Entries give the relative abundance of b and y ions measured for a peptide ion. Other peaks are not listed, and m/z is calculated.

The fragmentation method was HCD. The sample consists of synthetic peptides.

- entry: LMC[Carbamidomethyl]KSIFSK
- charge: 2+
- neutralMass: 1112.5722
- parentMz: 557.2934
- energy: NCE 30
peak 147.113 29 = y1+
peak 234.145 24 = y2+
peak 245.132 15 = b2+
peak 381.213 17 = y3+
peak 405.162 7 = b3+
peak 435.231 59 = y7++
peak 494.297 7 = y4+
peak 500.751 61 = y8++
peak 533.257 2 = b4+
peak 581.329 26 = y5+
peak 620.289 6 = b5+
peak 709.424 32 = y6+
peak 733.374 4 = b6+
peak 869.455 100 = y7+
peak 880.442 8 = b7+
peak 1000.495 23 = y8+

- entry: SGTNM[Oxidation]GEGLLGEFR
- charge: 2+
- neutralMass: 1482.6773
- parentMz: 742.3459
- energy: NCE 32
peak 145.061 6 = b2+
peak 175.119 30 = y1+
peak 246.108 8 = b3+
peak 322.187 42 = y2+
peak 360.151 7 = b4+
peak 451.230 14 = y3+
peak 507.187 11 = b5+
peak 508.251 100 = y4+
peak 562.774 4 = y10++
peak 564.208 2 = b6+
peak 619.795 6 = y11++
peak 621.336 72 = y5+
peak 670.319 2 = y12++
peak 734.420 16 = y6+
peak 750.272 2 = b8+
peak 791.441 94 = y7+
peak 863.356 2 = b9+
peak 920.484 22 = y8+
peak 977.505 93 = y9+
peak 1124.541 17 = y10+
peak 1238.583 6 = y11+

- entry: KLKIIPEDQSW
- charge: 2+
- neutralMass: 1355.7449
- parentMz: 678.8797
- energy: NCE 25
peak 205.097 20 = y1+
peak 242.186 4 = b2+
peak 292.129 34 = y2+
peak 370.281 8 = b3+
peak 420.188 7 = y3+
peak 469.289 6 = b8++
peak 483.365 16 = b4+
peak 533.319 16 = b9++
peak 535.215 3 = y4+
peak 576.835 43 = b10++
peak 596.449 100 = b5+
peak 693.502 2 = b6+
peak 761.310 100 = y6+
peak 822.545 6 = b7+
peak 874.394 12 = y7+
peak 937.572 14 = b8+
peak 987.478 1 = y8+
peak 1065.630 21 = b9+
peak 1115.573 3 = y9+
peak 1152.662 13 = b10+
peak 1228.657 2 = y10+

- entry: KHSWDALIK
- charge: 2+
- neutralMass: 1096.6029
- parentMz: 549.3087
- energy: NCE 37
peak 147.113 100 = y1+
peak 260.197 51 = y2+
peak 266.161 30 = b2+
peak 353.193 6 = b3+
peak 363.172 7 = b6++
peak 373.281 10 = y3+
peak 419.714 1 = b7++
peak 444.318 29 = y4+
peak 476.256 24 = b8++
peak 485.261 39 = y8++
peak 539.273 4 = b4+
peak 559.345 10 = y5+
peak 654.299 7 = b5+
peak 725.337 23 = b6+
peak 745.424 16 = y6+
peak 832.456 60 = y7+
peak 838.421 36 = b7+
peak 951.505 10 = b8+
peak 969.515 19 = y8+

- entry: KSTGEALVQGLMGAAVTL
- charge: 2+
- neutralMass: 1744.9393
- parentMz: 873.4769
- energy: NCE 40
peak 132.102 18 = y1+
peak 216.134 4 = b2+
peak 233.150 89 = y2+
peak 332.218 4 = y3+
peak 457.751 10 = b9++
peak 486.261 76 = b10++
peak 503.246 16 = b5+
peak 542.803 21 = b11++
peak 574.283 27 = b6+
peak 608.324 6 = b12++
peak 636.834 10 = b13++
peak 672.353 3 = b14++
peak 687.367 48 = b7+
peak 786.436 48 = b8+
peak 914.494 23 = b9+
peak 971.516 100 = b10+
peak 1084.600 55 = b11+
peak 1215.640 3 = b12+
peak 1272.662 3 = b13+

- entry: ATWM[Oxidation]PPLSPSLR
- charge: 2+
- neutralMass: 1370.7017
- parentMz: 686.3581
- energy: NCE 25
peak 175.119 1 = y1+
peak 359.171 11 = b3+
peak 385.232 2 = y7++
peak 433.758 23 = y8++
peak 472.288 6 = y4+
peak 506.207 19 = b4+
peak 507.276 8 = y9++
peak 559.320 3 = y5+
peak 600.316 6 = y10++
peak 603.260 1 = b5+
peak 769.457 9 = y7+
peak 866.509 100 = y8+
peak 900.428 1 = b8+
peak 1013.545 7 = y9+

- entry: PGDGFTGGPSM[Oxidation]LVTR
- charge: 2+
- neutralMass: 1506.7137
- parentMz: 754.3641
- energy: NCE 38
peak 155.081 34 = b2+
peak 175.119 37 = y1+
peak 270.108 100 = b3+
peak 276.167 25 = y2+
peak 327.130 75 = b4+
peak 375.235 15 = y3+
peak 410.223 4 = y7++
peak 474.198 16 = b5+
peak 488.319 21 = y4+
peak 575.246 1 = b6+
peak 632.267 1 = b7+
peak 635.354 3 = y5+
peak 689.289 1 = b8+
peak 819.439 15 = y7+
peak 873.374 1 = b10+
peak 876.461 15 = y8+
peak 933.482 39 = y9+
peak 1034.530 25 = y10+
peak 1181.598 1 = y11+
peak 1238.620 6 = y12+
peak 1410.668 6 = y14+

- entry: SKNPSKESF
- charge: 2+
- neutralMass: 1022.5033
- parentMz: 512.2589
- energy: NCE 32
peak 166.086 17 = y1+
peak 216.134 79 = b2+
peak 253.118 13 = y2+
peak 330.177 43 = b3+
peak 427.230 9 = b4+
peak 510.256 16 = y4+
peak 597.288 9 = y5+
peak 694.341 100 = y6+
peak 808.384 59 = y7+

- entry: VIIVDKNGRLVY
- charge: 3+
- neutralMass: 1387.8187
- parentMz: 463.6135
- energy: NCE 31
peak 182.081 38 = y1+
peak 213.160 46 = b2+
peak 281.150 3 = y2+
peak 326.244 4 = b3+
peak 425.251 17 = y7++
peak 482.764 37 = y8++
peak 498.303 15 = b9++
peak 532.298 51 = y9++
peak 550.335 1 = y4+
peak 554.846 4 = b10++
peak 588.840 100 = y10++
peak 607.356 14 = y5+
peak 645.382 23 = y11++
peak 668.434 3 = b6+
peak 721.399 35 = y6+
peak 849.494 14 = y7+
peak 964.521 43 = y8+
peak 995.600 1 = b9+
peak 1063.589 12 = y9+

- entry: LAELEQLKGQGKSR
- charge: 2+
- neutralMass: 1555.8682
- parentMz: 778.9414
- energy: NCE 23
peak 622.359 67 = y11++
peak 632.347 100 = y6+
peak 686.881 67 = y12++
peak 760.442 67 = y7+
peak 797.440 33 = b7+

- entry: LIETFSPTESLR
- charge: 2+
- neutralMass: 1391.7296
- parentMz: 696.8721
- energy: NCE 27
peak 175.119 5 = y1+
peak 227.175 73 = b2+
peak 288.203 2 = y2+
peak 351.693 12 = y6++
peak 356.218 23 = b3+
peak 375.235 8 = y3+
peak 395.209 4 = y7++
peak 457.266 16 = b4+
peak 468.743 3 = y8++
peak 504.278 3 = y4+
peak 519.267 2 = y9++
peak 583.788 5 = y10++
peak 604.334 4 = b5+
peak 605.325 4 = y5+
peak 640.330 2 = y11++
peak 691.366 5 = b6+
peak 702.378 100 = y6+
peak 789.410 99 = y7+
peak 936.479 52 = y8+
peak 1037.526 58 = y9+
peak 1166.569 92 = y10+
peak 1279.653 2 = y11+

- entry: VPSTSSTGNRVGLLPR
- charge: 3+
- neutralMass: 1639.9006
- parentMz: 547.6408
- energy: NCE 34
peak 175.119 3 = y1+
peak 197.128 4 = b2+
peak 272.172 3 = y2+
peak 491.301 3 = y9++
peak 541.825 5 = y10++
peak 555.361 3 = y5+
peak 585.341 12 = y11++
peak 628.857 25 = y12++
peak 654.430 2 = y6+
peak 679.381 41 = y13++
peak 722.897 100 = y14++
peak 771.423 31 = y15++

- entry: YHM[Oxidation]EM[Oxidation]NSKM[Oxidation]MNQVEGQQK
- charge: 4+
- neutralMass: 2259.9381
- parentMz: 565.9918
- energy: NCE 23
peak 295.151 3 = y5++
peak 301.130 2 = b2+
peak 344.685 5 = y6++
peak 362.625 4 = b5++
peak 460.251 22 = y4+
peak 463.163 2 = b7++
peak 482.515 20 = b11+++
peak 525.202 52 = b12+++
peak 558.224 7 = b13+++
peak 589.294 100 = y5+
peak 601.239 2 = b14+++
peak 666.248 8 = b10++
peak 688.362 33 = y6+
peak 723.269 18 = b11++
peak 787.299 50 = b12++
peak 816.421 2 = y7+
peak 836.833 5 = b13++